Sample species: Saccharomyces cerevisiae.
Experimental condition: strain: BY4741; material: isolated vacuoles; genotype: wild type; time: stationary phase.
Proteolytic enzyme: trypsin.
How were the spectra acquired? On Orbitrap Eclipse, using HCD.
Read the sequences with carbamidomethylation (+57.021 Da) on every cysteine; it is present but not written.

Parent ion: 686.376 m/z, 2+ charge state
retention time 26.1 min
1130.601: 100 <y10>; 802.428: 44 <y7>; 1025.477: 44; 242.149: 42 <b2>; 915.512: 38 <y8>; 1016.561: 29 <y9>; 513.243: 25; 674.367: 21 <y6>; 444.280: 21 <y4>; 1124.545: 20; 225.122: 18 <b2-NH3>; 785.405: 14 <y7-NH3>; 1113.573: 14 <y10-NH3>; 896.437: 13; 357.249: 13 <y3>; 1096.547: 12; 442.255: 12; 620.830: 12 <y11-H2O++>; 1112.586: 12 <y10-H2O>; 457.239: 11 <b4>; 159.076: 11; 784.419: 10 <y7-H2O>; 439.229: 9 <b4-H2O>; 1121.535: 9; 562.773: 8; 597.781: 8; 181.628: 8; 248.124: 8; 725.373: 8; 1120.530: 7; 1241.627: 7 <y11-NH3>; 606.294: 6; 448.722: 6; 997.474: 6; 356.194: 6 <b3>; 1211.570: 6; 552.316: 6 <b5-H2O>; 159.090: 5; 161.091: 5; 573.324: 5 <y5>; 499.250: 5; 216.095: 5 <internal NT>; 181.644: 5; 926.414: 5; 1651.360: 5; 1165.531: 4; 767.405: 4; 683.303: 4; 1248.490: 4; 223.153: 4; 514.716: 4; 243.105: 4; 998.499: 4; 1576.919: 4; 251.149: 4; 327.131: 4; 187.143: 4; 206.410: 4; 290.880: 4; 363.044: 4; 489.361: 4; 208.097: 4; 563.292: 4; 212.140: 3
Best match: LQNTIQTESPIK 99%
Mods: none
Explained intensity: 57%
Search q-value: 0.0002
Precursor neutral mass: 1370.737 Da